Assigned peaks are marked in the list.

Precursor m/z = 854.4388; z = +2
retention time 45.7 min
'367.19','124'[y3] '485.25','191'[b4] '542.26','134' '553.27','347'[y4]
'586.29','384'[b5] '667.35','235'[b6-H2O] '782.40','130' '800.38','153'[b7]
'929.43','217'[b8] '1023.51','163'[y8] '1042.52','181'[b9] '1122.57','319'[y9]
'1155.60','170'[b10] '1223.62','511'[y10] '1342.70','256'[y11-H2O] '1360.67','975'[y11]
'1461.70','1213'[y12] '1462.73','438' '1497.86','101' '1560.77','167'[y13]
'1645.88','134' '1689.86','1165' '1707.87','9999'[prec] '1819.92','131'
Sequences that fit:
* FVTHTVDELLWGYK: 99%
Modifications: none
Precursor error: -2.2 ppm
Bonds covered: 11 of 13
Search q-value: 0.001

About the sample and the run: Sample source (organism): Homo sapiens. The sample: material: pleural effusion cells; clinical group: epithelioid malignant pleural mesothelioma; extract: HLA class I peptides (W6/32 immunoprecipitation). The peptides under study were measured in the absence of a protease digestion step. Which instrument? Bruker Daltonics timsTOF series.